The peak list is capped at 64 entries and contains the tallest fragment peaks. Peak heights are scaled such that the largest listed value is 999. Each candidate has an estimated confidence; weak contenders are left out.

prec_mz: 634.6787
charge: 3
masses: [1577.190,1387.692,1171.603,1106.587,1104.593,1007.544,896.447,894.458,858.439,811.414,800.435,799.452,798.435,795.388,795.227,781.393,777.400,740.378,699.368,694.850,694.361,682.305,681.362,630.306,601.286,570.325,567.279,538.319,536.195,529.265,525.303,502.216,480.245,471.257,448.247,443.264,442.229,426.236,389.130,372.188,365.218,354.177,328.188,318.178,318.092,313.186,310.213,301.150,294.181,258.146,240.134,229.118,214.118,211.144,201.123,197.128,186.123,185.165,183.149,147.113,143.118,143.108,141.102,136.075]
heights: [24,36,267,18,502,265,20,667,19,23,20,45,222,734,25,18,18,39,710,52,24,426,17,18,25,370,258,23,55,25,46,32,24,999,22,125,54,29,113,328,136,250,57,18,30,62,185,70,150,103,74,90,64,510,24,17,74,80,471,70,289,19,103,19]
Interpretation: [+57.0215]-ISNVVEVPLVIDSDAFK [moderate]
Neutral mass: 1901.014 Da
Identified fragments:
a1 143.118
y1 147.113
internal-PL-CO 183.149
internal-NV-CO 186.123
internal-VP 197.128
internal-VE-CO 201.123
internal-PL 211.144
internal-NV 214.118
internal-VE 229.118
b2-H2O 240.134
b2 258.146
y2 294.181
internal-SNV 301.150
internal-VPL 310.213
internal-NVV 313.186
internal-DSD 318.092
internal-VVE 328.188
b3-H2O 354.177
y3 365.218
b3 372.188
internal-DSDA 389.130
internal-NVVE 442.229
a4 443.264
b4 471.257
y4 480.245
y5 567.279
b5 570.325
b6-H2O 681.362
y6 682.305
b6 699.368
y7 795.388
b7 798.435
y8 894.458
y9 1007.544
y10 1104.593

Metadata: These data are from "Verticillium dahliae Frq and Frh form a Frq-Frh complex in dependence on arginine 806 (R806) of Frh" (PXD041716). Source organism: Verticillium dahliae JR2. The sample: strain: JR2; material: mycelium; medium: simulated xylem medium; time: 2 days; extract: GFP pull-down eluate. The digest was prepared with trypsin. Acquired on Q Exactive HF. Multiply charged fragments may be listed at their singly charged m/z, since the data were charge-deconvoluted.